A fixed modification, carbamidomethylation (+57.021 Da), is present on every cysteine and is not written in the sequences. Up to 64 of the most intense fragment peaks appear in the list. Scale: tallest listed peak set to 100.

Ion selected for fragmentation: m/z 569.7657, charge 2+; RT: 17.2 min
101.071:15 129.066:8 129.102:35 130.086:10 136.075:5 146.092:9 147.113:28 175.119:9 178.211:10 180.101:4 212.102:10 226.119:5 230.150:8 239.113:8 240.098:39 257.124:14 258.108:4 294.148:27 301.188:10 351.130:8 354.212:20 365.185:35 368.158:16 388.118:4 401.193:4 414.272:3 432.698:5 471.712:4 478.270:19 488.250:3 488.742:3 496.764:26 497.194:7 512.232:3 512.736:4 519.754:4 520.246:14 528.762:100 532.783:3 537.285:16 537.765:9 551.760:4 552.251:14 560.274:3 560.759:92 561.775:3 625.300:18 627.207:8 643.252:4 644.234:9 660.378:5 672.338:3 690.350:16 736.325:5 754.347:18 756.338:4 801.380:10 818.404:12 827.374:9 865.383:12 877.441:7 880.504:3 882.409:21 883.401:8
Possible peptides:
* QQQEM[+15.9949]LAM[+15.9949]K (99%)
Mods: oxidation on M5 and oxidation on M8 | Precursor mass error: +0.9 ppm | Share of listed intensity explained: 60%
Ions assigned:
101.071 a1
129.102 y1-H2O
130.086 y1-NH3
147.113 y1
230.150 y2-CH4SO
239.113 b2-H2O
240.098 b2-NH3
257.124 b2
258.108 int(QE)
294.148 y2
301.188 y3-CH4SO
365.185 y3
368.158 b3-NH3
414.272 y4-CH4SO
432.698 y7-H2O(2+)
478.270 y4
497.194 b4-NH3
537.765 parent-CH4SO(2+)
560.759 parent-H2O(2+)
625.300 y5
643.252 b5-H2O
644.234 b5-NH3
690.350 y6-CH4SO
754.347 y6
756.338 b6-H2O
818.404 y7-CH4SO
827.374 b7-H2O
865.383 y7-NH3
882.409 y7
883.401 y7 iso1

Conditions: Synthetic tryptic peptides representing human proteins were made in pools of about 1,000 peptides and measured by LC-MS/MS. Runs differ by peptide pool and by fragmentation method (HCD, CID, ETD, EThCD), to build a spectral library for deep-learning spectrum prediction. Sample details: run type: standard; material: synthetic tryptic peptide pool. The peptide ions were fragmented by HCD; the mass spectrometer was Orbitrap Fusion ETD. Source: synthetic peptides.